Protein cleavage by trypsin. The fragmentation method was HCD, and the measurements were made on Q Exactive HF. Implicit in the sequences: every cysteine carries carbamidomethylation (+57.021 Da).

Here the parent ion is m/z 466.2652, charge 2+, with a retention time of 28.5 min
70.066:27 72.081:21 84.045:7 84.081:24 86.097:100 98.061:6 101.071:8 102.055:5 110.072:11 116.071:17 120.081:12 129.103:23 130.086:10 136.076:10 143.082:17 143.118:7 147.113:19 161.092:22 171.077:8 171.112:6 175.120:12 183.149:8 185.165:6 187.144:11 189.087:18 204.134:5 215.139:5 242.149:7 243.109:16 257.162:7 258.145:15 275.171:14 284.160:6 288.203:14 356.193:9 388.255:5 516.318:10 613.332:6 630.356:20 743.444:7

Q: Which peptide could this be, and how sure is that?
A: STINGAIQK [99%]

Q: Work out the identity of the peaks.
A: imm(Q-NH3) = 84.05, imm(K-NH3) = 84.08, imm(L/I) = 86.10, imm(Q) = 101.07, y1-H2O = 129.10, y1-NH3 = 130.09, y1 = 147.11, a2 = 161.09, b2-H2O = 171.08, internal TI-CO = 187.14, b2 = 189.09, internal TI = 215.14, internal IQ = 242.15, internal NGA = 243.11, y2-H2O = 257.16, y2-NH3 = 258.15, y2 = 275.17, b3-H2O = 284.16, internal INGA = 356.19, y3 = 388.26, y5 = 516.32, y6-NH3 = 613.33, y6 = 630.36, y7 = 743.44